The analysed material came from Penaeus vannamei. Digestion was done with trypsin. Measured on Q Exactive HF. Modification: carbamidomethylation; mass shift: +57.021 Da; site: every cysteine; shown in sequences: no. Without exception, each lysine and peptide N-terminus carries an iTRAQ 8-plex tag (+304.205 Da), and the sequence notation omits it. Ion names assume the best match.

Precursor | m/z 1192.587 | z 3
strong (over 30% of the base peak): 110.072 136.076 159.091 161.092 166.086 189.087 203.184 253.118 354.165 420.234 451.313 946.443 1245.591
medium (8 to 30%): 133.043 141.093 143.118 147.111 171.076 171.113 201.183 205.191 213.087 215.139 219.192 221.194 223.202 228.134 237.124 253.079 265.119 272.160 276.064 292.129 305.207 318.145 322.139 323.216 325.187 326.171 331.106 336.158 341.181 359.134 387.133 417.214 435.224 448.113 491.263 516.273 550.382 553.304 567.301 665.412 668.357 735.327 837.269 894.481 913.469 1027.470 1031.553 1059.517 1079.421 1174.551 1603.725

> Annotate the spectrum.
y1 +K = 451.313, y2 +V = 550.382, y3 +D = 665.412, y5 +ND = 894.481, y6 +H = 1031.553, y6(2+) = 516.273, y13(2+) = 913.469, b1 +D = 420.234, b2 +F = 567.301, b3 +T = 668.357, b5 +YD = 946.443, b6 +L = 1059.517, b7 +D = 1174.551, b8 +A = 1245.591, b11 +WGD = 1603.725, int. PDL = 326.171, int. WGD = 359.134, immonium H = 110.072, immonium Y = 136.076, immonium W = 159.091

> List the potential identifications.
DFTYDLDAWGDFPDLVQELHNDDVK
Probability correct: 99%
Close rivals: n/a

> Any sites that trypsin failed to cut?
None were missed.

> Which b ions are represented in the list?
b1, b2, b3, b5, b6, b7, b8 and b11.